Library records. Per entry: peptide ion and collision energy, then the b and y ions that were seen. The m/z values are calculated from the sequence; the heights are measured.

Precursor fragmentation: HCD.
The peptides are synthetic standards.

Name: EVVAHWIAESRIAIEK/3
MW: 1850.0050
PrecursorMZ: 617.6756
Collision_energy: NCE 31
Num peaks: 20
147.113 907 y1
229.118 671 b2
276.155 93 y2
328.187 103 b3
408.751 637 y7^2+
508.790 56 y9^2+
536.283 202 b5
565.332 101 y10^2+
658.372 749 y11^2+
722.362 95 b6
726.902 968 y12^2+
731.894 96 b13^2+
762.420 999 y13^2+
788.436 363 b14^2+
811.954 950 y14^2+
816.494 90 y7
835.446 98 b7
852.957 313 b15^2+
1129.658 332 y10
1315.737 232 y11

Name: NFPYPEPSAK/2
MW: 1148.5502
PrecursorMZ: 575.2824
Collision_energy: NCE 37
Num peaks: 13
147.113 30 y1
218.150 58 y2
262.119 64 b2
305.182 42 y3
314.669 46 y6^2+
359.171 54 b3
396.200 16 y7^2+
402.235 999 y4
444.727 19 y8^2+
531.277 49 y5
628.330 915 y6
791.393 172 y7
888.446 244 y8

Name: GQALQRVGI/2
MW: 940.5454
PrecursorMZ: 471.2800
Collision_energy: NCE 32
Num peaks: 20
132.102 46 y1
186.087 676 b2
189.123 89 y2
257.124 300 b3
286.679 3 y5^2+
288.192 16 y3
327.688 5 b6^2+
343.221 31 y6^2+
370.208 21 b4
377.222 6 b7^2+
378.740 4 y7^2+
442.769 2 y8^2+
444.293 191 y4
498.267 2 b5
572.352 586 y5
654.368 59 b6
685.436 503 y6
753.437 31 b7
756.473 999 y7
810.458 21 b8

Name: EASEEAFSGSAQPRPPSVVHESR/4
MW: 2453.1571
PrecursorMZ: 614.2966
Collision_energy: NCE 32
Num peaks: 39
175.119 27 y1
201.087 187 b2
262.151 116 y2
264.630 56 y4^2+
288.119 46 b3
314.164 30 y5^2+
363.698 9 y6^2+
391.194 37 y3
417.162 118 b4
420.898 16 y11^3+
455.741 5 y8^2+
463.585 12 y12^3+
487.264 31 y13^3+
504.267 45 y9^2+
516.274 54 y14^3+
528.253 76 y4
535.281 126 y15^3+
546.204 33 b5
564.292 178 y16^3+
582.318 28 y10^2+
613.315 101 y17^3+
617.241 21 b6
627.321 44 y5
630.844 892 y11^2+
636.994 11 y18^3+
680.008 7 y19^3+
694.873 216 y12^2+
726.389 14 y6
730.392 287 y13^2+
764.310 9 b7
773.908 206 y14^2+
802.419 693 y15^2+
813.421 10 y7
845.935 999 y16^2+
910.474 29 y8
919.469 226 y17^2+
954.987 102 y18^2+
1007.527 63 y9
1019.509 33 y19^2+

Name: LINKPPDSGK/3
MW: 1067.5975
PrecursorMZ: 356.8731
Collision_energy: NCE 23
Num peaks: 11
147.113 106 y1
227.175 75 b2
291.166 96 y3
300.653 35 y6^2+
364.701 68 y7^2+
421.722 447 y8^2+
478.264 260 y9^2+
503.246 64 y5
600.299 999 y6
728.394 71 y7
842.437 23 y8

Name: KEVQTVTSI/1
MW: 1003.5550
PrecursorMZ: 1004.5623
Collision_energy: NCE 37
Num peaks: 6
219.134 306 y2
258.145 870 b2
357.213 999 b3
485.272 250 b4
586.320 404 b5
685.388 391 b6

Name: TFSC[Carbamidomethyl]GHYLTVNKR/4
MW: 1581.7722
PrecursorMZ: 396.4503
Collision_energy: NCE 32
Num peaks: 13
175.119 999 y1
249.123 74 b2
303.214 142 y2
309.190 60 y5^2+
417.257 510 y3
447.264 70 y7^2+
515.793 187 y8^2+
544.304 251 y9^2+
617.373 594 y5
624.319 240 y10^2+
667.835 232 y11^2+
730.457 474 y6
893.520 446 y7

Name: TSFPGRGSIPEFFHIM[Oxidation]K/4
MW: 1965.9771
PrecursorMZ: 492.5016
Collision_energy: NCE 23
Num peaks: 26
147.113 29 y1
189.087 259 b2
272.649 15 y4^2+
294.148 25 y2
336.155 15 b3
346.183 29 y5^2+
355.513 28 y8^3+
395.696 7 b8^2+
407.232 35 y3
419.718 61 y6^2+
493.259 273 y12^3+
500.764 34 b10^2+
512.266 25 y13^3+
532.765 288 y8^2+
544.291 50 y4
544.617 999 y14^3+
589.307 8 y9^2+
593.640 949 y15^3+
622.650 262 y16^3+
691.360 39 y5
767.895 6 y13^2+
816.422 138 y14^2+
838.428 55 y6
903.468 9 b9
967.471 19 y7
1064.523 35 y8